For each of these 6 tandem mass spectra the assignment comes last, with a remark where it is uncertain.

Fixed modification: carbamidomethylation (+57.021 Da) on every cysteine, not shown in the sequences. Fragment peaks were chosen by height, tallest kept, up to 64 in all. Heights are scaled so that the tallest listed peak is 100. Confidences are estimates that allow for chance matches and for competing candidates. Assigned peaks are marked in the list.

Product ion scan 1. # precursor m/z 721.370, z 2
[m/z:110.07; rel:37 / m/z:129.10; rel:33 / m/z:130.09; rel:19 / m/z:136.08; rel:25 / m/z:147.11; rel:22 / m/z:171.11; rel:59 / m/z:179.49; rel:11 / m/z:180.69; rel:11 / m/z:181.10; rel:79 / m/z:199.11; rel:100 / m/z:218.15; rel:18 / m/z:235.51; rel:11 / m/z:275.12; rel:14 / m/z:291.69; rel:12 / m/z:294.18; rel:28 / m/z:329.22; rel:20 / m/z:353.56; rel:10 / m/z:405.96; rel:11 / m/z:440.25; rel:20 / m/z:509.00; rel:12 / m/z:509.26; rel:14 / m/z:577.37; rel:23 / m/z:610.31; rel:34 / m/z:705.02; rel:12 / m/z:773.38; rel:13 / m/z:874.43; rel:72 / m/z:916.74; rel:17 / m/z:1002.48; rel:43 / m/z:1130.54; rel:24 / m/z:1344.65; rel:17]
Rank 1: no reliable match
Observed mass: 1440.725 Da

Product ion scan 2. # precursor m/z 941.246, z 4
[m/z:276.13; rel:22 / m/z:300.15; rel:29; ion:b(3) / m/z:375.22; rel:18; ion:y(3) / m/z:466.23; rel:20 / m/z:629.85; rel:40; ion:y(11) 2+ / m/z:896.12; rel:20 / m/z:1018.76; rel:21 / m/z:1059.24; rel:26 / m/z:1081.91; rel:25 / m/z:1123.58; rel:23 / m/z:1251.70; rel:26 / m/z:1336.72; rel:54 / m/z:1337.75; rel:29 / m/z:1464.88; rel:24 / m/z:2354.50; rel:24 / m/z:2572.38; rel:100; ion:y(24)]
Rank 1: AVETTSFQNIVAQGAISGLKEFPDDRDIASLLVEK (60%)
Observed mass: 3760.955 Da

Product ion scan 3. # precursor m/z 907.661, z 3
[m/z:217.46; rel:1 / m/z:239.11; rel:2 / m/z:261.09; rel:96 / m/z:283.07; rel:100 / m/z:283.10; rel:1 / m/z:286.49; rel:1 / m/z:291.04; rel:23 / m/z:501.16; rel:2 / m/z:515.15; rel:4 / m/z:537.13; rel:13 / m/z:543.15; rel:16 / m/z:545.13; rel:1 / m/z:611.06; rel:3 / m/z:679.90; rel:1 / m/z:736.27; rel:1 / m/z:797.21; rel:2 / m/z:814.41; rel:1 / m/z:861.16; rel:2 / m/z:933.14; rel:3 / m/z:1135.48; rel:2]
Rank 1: none found
Observed mass: 2719.961 Da

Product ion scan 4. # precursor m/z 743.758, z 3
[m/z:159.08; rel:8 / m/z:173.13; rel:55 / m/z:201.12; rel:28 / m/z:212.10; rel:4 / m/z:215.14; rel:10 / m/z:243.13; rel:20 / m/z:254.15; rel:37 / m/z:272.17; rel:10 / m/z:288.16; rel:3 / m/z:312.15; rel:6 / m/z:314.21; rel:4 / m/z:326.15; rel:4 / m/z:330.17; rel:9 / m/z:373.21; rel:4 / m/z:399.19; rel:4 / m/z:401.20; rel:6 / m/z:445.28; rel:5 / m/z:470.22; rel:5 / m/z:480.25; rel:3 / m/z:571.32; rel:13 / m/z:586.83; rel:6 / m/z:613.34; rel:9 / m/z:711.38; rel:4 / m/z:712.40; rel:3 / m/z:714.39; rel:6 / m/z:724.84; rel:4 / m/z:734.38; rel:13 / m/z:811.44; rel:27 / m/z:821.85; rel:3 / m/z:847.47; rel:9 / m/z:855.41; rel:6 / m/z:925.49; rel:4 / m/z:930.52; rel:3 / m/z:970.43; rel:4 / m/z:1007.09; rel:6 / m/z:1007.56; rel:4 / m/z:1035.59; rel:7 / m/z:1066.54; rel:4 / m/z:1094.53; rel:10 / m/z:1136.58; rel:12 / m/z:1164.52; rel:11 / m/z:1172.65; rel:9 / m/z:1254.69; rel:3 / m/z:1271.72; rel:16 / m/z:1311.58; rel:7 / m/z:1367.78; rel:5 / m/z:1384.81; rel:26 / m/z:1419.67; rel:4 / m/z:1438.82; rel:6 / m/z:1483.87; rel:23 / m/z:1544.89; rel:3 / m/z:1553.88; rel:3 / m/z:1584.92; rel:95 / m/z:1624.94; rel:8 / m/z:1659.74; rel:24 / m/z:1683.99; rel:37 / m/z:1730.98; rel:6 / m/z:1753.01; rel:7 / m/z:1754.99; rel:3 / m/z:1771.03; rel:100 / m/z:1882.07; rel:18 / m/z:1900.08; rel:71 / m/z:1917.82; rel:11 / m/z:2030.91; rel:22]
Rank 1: no peptide assigned
Observed mass: 2228.252 Da

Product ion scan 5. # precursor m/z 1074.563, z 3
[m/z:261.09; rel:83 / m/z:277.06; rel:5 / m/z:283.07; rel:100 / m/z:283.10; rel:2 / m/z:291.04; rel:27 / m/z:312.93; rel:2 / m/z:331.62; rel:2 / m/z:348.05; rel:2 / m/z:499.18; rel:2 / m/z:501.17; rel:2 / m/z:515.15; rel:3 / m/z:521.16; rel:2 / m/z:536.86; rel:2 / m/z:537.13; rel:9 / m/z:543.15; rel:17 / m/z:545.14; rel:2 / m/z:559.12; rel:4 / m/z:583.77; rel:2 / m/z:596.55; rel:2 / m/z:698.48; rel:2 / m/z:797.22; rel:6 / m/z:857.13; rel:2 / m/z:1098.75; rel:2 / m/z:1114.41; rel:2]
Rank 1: no confident match
Observed mass: 3220.667 Da

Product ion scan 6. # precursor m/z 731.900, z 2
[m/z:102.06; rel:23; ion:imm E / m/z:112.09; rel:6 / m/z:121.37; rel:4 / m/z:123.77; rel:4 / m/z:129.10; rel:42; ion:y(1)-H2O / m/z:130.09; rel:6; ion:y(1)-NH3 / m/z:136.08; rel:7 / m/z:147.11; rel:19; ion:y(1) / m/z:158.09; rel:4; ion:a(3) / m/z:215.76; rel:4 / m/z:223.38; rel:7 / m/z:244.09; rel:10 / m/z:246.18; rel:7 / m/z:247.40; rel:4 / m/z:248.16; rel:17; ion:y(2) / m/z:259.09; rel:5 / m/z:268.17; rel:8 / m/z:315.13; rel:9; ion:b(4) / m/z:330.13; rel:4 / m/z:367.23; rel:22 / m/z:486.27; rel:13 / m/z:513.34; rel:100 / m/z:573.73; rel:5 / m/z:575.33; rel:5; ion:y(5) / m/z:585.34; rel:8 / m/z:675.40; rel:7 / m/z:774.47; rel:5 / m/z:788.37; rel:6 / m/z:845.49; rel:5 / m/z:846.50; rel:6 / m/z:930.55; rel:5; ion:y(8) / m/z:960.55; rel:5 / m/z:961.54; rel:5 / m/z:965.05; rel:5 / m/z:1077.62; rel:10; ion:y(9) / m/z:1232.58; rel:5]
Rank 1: AGGEAFVQKLDVTK (90%)
Bonds covered: 6 of 13
Observed mass: 1461.785 Da

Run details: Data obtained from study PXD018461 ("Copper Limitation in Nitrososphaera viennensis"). Species: Nitrososphaera viennensis EN76. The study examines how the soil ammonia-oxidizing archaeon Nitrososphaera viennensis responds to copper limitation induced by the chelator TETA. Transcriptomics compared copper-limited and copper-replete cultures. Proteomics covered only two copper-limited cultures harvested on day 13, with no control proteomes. The proteins were cleaved with trypsin. For these measurements the instrument was Q Exactive Plus. Fragment peaks have been charge-reduced to 1+ wherever their charge could be determined.